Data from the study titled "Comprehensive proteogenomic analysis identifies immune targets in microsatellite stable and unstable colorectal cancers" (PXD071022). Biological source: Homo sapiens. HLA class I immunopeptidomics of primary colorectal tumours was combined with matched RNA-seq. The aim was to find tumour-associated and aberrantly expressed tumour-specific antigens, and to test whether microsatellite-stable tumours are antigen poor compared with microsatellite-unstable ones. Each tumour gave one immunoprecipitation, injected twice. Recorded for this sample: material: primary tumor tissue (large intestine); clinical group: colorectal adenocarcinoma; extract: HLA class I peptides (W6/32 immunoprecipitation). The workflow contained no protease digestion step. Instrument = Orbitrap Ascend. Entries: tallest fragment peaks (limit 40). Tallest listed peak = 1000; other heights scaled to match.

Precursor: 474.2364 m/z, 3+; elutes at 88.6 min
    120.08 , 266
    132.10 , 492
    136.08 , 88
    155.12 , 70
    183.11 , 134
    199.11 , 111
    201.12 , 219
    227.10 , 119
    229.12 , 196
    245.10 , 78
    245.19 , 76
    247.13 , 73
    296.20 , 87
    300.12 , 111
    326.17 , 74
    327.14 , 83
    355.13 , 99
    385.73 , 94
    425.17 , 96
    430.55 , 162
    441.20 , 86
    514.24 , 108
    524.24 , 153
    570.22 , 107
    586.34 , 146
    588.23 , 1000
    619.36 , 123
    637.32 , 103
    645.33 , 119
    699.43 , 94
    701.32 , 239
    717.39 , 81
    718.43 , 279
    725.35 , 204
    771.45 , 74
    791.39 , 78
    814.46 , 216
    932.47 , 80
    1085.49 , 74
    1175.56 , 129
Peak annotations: 132.10 (y1 +L) | 245.19 (y2 +L) | 771.45 (y6) | 645.33 (y10(2+)) | 430.55 (y10(3+)) | 1175.56 (y9-NH3) | 120.08 (imm F) | 136.08 (imm Y)
Sequence: MPEYENFKHLL
Assignment confidence: high, 90%
Modified residues: none
Chemical formula: C66H97N15O18S
Calculated monoisotopic mass: 1419.6857 Da
Mass error: +1.2 ppm
Bond coverage: 4 of 10
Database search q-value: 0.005
Taxon: Homo sapiens
Precursor neutral mass: 1419.687 Da
Residues the ladder does not order: P2-E5, N6-H9